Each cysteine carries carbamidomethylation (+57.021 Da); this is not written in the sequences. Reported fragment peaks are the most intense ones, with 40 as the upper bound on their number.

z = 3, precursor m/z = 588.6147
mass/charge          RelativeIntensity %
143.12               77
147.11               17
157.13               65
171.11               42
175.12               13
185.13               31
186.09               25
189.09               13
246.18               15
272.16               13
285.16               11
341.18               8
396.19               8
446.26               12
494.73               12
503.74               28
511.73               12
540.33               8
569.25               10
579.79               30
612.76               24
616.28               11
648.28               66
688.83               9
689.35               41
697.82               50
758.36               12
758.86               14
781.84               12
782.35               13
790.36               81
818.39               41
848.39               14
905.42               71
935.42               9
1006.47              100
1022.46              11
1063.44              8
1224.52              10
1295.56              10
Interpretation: ALGQVASDSSGPEDM[+15.9949]KR
P(correct): 99%
Modifications: oxidation on M15
Chemical formula: C70H118N22O29S
Theoretical neutral mass: 1762.8156 Da
Precursor mass error: +3.8 ppm
Matched intensity: 48%
Ions assigned:
a(2) 157.13
y(1) 175.12
b(2) 185.13
int(GQ) 186.09
int(GQV) 285.16
y(6) 2+ 396.19
y(9) 2+ 511.73
y(10) 2+ 569.25
y(11) 2+ 612.76
y(12)-CH4SO 2+ 616.28
y(12) 2+ 648.28
y(13) 2+ 697.82
y(15)-CH4SO 2+ 758.36
y(15)-CH4SO 2+ iso1 758.86
y(15)-NH3 2+ 781.84
y(15)-NH3 2+ iso1 782.35
y(15) 2+ 790.36
y(7) 848.39
y(8) 935.42
y(9) 1022.46
y(11) 1224.52
y(12) 1295.56
Another precursor seems to contribute: GITSENEAEVK (2+, m/z 588.79): y(1) 147.11, b(2) 171.11, y(2) 246.18, b(3) 272.16, y(4) 446.26, y(6) 689.35, y(7) 818.39, y(8) 905.42, y(9) 1006.47

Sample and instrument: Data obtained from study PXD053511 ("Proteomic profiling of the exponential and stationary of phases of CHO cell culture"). The sample derives from Cricetulus griseus. Sample conditions: strain: CHO-K1GS (non-antibody producing); material: cell pellet; medium: CD FortiCHO with 4 mM L-glutamine; treatment: cycloheximide before harvest; dose: 100 µg/ml for 5 min; time: 96 h (exponential phase). Protease: trypsin. MS/MS on Orbitrap Eclipse, fragmentation by HCD.